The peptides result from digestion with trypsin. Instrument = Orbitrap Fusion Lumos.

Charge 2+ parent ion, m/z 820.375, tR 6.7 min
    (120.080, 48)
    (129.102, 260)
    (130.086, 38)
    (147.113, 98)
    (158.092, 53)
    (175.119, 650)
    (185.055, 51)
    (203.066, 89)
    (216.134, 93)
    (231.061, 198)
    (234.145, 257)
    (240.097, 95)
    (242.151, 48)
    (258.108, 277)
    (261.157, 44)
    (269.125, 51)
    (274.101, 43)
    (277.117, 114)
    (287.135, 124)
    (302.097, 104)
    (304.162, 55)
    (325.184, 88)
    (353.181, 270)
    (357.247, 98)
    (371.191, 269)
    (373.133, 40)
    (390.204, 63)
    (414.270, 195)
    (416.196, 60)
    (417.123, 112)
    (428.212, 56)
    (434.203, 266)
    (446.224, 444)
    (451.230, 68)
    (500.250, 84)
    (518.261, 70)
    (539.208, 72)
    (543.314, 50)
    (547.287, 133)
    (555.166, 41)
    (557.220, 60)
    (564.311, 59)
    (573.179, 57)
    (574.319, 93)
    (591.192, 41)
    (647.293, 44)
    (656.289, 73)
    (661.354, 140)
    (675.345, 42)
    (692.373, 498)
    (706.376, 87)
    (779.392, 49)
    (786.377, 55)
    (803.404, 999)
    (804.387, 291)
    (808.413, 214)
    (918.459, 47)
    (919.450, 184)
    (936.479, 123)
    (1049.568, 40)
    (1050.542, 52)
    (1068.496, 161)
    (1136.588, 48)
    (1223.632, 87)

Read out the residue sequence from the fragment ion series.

Neutral precursor mass: 1638.735 Da, from m/z 820.375 at charge 2+.

y-ion ladder, read starting at the C-terminus, from H2O plus a proton (19.018):
y1 147.113: +128.095 = K
y2 234.145: +87.032 = S
y4 446.224: +212.079 = possibly D + P (order not shown)
y5 574.319: +128.095 = K
y6 661.354: +87.035 = S
y7 808.413: +147.059 = F
y8 936.479: +128.066 = Q
y9 1049.568: +113.089 = L/I
y10 1136.588: +87.020 = S
y11 1223.632: +87.044 = S
Gap between the last y ion and the whole peptide (MH+): 416.11 = residues not identified by this step

b series, read from the N-terminus, beginning at a proton (1.007):
b2 231.061: +230.054 = tentatively D + D
b3 302.097: +71.036 = A
b4 417.123: +115.026 = D
b6 591.192: +174.069 = tentatively S + S

These steps get as far as <230.054>ADSSLQFSK<212.079>SK, leaving the gaps open. L stands for leucine or isoleucine, which have the same mass.

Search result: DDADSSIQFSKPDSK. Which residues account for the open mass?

230.054 Da is DD, whose residues add up to 230.054.
212.079 Da is PD, whose residues add up to 212.080.
Whole peptide: calculated 1638.737 Da, measured 1638.735.

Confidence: high
Identified fragments: 446.224 [y4+], 129.102 [y1-H2O+], 234.145 [y2+], 808.413 [y7+], 231.061 [b2+], 919.450 [y8-NH3+], 661.354 [y6+], 936.479 [y8+], 417.123 [b4+], 302.097 [b3+], 147.113 [y1+], 574.319 [y5+], 216.134 [y2-H2O+], 203.066 [a2+], 1223.632 [y11+], 573.179 [b6-H2O+], 428.212 [y4-H2O+], 120.080 [Imm-F], 1136.588 [y10+], 918.459 [y8-H2O+], 274.101 [a3+], 591.192 [b6+], 1049.568 [y9+], 130.086 [y1-NH3+]